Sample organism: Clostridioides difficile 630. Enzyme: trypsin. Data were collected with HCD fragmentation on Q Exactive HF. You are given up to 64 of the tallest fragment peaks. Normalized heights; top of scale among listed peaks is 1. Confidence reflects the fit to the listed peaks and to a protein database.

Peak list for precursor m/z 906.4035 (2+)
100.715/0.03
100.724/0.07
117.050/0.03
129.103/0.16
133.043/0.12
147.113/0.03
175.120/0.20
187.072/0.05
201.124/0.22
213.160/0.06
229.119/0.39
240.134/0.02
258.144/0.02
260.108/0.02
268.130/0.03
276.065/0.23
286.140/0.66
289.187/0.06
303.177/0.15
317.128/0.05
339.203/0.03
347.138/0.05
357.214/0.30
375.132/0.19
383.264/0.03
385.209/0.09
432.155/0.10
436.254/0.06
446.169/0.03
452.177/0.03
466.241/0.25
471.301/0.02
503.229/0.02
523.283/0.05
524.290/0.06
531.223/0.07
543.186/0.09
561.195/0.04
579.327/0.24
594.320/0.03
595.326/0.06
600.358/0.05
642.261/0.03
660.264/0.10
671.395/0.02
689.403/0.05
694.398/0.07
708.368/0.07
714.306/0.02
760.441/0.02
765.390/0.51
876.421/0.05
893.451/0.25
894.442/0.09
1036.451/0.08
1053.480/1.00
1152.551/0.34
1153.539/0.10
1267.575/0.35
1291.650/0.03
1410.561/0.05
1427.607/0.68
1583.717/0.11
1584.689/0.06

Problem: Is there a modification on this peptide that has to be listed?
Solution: Yes, modified as follows: carbamidomethylation on C5 and carbamidomethylation on C8.

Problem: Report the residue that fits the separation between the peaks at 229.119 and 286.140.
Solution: Difference 57.021, in line with glycine (G) (residue mass 57.021).

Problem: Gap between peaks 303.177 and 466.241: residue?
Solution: The spacing of 163.064 matches tyrosine (Y), whose residue mass is 163.063.

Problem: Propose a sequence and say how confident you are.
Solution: VEGVC(cam)DVC(cam)QGELYQR, probability 99%

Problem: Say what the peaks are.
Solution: 133.04 (Imm-C(cam)), 175.12 (y1), 187.07 (int(EG)), 201.12 (a2), 229.12 (b2), 258.14 (a3), 260.11 (int(VC(cam))), 268.13 (b3-H2O), 276.07 (int(C(cam)D)), 286.14 (b3), 303.18 (y2), 317.13 (int(GVC(cam))), 357.21 (a4), 375.13 (int(VC(cam)D)), 385.21 (b4), 432.16 (int(GVC(cam)D)), 446.17 (int(EGVC(cam))), 466.24 (y3), 579.33 (y4), 642.26 (b6-H2O), 660.26 (b6), 708.37 (y5), 714.31 (y11++), 765.39 (y6), 876.42 (y7-NH3), 893.45 (y7), 1036.45 (y8-NH3), 1053.48 (y8), 1152.55 (y9), 1267.58 (y10), 1427.61 (y11)